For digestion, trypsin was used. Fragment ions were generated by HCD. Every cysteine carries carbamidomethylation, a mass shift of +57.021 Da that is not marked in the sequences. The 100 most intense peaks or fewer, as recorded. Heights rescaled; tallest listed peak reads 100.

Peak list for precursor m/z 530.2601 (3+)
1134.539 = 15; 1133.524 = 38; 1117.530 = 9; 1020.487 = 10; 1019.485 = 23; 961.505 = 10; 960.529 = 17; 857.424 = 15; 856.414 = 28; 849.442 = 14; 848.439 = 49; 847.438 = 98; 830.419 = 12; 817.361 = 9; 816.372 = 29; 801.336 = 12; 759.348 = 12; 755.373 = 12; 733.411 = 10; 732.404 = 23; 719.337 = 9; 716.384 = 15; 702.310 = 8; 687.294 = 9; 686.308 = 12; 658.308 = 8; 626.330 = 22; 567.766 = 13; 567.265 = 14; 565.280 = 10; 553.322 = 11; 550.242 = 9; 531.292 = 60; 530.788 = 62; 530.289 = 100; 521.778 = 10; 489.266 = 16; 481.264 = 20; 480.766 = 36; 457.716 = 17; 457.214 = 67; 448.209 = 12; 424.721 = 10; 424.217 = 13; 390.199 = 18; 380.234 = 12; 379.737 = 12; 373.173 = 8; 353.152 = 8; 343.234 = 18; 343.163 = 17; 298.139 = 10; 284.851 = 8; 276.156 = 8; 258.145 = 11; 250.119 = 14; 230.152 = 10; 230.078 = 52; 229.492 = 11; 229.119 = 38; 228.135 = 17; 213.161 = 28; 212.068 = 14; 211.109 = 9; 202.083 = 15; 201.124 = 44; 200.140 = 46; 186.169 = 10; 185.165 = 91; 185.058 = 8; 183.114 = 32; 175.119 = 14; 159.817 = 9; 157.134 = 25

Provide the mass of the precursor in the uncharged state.
By the relation M = (m/z − 1.00728) × 3, M is 1587.758 Da.

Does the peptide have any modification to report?
None.

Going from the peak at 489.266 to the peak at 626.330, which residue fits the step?
The residue mass of histidine (H) is 137.059, which matches the gap of 137.064.

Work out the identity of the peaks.
276.156: y2 +EK
390.199: y3 +N
489.266: y4 +V
626.330: y5 +H
755.373: y6 +E
856.414: y7 +T
1019.485: y8 +Y
1133.524: y9 +N
567.265: y9²⁺
229.119: b2 +LD
343.163: b3 +N
258.145: y2-H2O
373.173: y3-NH3
211.109: b2-H2O
201.124: a2
567.766: y9²⁺ isotope
857.424: y7 isotope
1020.487: y8 isotope

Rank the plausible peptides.
LDNINYTEHVNEK
How sure: confident

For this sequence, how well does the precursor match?
Calculated m/z 530.2582 implies an error of +3.5 ppm.

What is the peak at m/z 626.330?
m/z 626.330 is labelled y5, which refers to the last 5 residues (HVNEK), charge 1+.

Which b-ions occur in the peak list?
b2 and b3.